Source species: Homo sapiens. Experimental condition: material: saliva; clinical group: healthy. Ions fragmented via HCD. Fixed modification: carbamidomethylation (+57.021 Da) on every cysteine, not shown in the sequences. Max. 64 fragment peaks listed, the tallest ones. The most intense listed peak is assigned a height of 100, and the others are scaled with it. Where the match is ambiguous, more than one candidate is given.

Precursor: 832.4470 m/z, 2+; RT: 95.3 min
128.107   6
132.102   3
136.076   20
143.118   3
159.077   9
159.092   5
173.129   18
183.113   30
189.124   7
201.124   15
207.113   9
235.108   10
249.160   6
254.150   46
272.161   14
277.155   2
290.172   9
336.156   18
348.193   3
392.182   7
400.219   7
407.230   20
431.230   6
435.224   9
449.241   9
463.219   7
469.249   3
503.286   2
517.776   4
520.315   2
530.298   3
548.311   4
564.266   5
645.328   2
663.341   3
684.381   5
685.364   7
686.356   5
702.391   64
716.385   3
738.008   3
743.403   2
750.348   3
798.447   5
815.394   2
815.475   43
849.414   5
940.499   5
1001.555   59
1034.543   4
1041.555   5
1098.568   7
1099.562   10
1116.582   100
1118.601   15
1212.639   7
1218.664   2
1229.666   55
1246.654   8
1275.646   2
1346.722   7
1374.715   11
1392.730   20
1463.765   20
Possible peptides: {"VTAYLDWIRQQTGI": "99%"}
Formula: C76H118N20O22 | Calculated monoisotopic mass: 1662.8730 Da | Mass error: +3.9 ppm | Intensity explained: 92% | Species: Homo sapiens | Order not shown by the fragments: V1-T2
Explained peaks: 132.102 y1; 136.076 imm. Y; 159.077 internal-TG; 159.092 imm. W; 173.129 a2; 183.113 b2-H2O; 189.124 y2; 201.124 b2; 207.113 internal-AY-CO; 235.108 internal-AY; 249.160 internal-YL-CO; 254.150 b3-H2O; 272.161 b3; 277.155 internal-YL; 290.172 y3; 336.156 internal-TAY; 348.193 internal-AYL; 392.182 internal-YLD; 400.219 y4-H2O; 407.230 a4; 435.224 b4; 449.241 internal-TAYL; 463.219 internal-AYLD; 520.315 a5; 530.298 b5-H2O; 548.311 b5; 645.328 b6-H2O; 663.341 b6; 684.381 y6-H2O; 685.364 y6-NH3; 702.391 y6; 798.447 y7-NH3; 815.475 y7; 849.414 b7; 1001.555 y8; 1098.568 y9-H2O; 1099.562 y9-NH3; 1116.582 y9; 1118.601 b9; 1212.639 y10-NH3; 1218.664 a10; 1229.666 y10; 1246.654 b10; 1346.722 a11; 1374.715 b11; 1392.730 y11; 1463.765 y12